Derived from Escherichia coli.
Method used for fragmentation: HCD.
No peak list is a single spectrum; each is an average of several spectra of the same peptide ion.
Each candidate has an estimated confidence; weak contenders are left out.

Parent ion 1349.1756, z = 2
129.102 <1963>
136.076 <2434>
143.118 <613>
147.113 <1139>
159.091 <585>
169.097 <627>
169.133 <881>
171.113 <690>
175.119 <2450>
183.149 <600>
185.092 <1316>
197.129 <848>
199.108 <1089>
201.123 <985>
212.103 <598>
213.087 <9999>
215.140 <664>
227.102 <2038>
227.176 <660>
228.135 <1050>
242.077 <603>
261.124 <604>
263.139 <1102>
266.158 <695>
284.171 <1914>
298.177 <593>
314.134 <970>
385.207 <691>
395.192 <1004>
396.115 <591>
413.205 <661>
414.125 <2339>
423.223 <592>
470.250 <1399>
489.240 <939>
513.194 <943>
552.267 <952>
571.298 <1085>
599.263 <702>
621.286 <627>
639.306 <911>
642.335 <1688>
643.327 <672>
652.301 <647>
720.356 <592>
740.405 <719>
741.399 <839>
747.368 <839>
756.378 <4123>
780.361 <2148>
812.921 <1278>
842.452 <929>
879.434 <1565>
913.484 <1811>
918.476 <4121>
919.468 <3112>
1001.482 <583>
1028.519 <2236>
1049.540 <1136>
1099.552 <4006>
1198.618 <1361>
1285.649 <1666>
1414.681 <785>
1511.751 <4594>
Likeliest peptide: M[+15.9949]SSVDILVPDLPESVADATVATWHK
How sure: fairly confident, 95%
Chemical formula: C119H189N29O40S; Theoretical neutral mass: 2696.3367 Da; Intensity explained: 44%; Cleavages seen: 15 of 24; Source protein: Dihydrolipoyllysine-residue succinyltransferase component of 2-oxoglutarate dehydrogenase complex (sucB, P0AFG6); Location: 1-25; Residues the ladder does not order: M1-D10
Peak identities: 147.113 = y1+ | 284.171 = y2+ | 470.250 = y3+ | 571.298 = y4+ | 642.335 = y5+ | 741.399 = y6+ | 842.452 = y7+ | 913.484 = y8+ | 1028.519 = y9+ | 1099.552 = y10+ | 1198.618 = y11+ | 1285.649 = y12+ | 643.327 = y12++ | 1414.681 = y13+ | 1511.751 = y14+ | 756.378 = y14++ | 812.921 = y15++ | 129.102 = y1-H2O+ | 266.158 = y2-H2O+ | 747.368 = y14-H2O++ | 314.134 = internal-PES | 413.205 = internal-PESV | 423.223 = internal-PDLP | 552.267 = internal-PDLPE | 599.263 = internal-PESVAD | 639.306 = internal-PDLPES | 159.091 = immonium W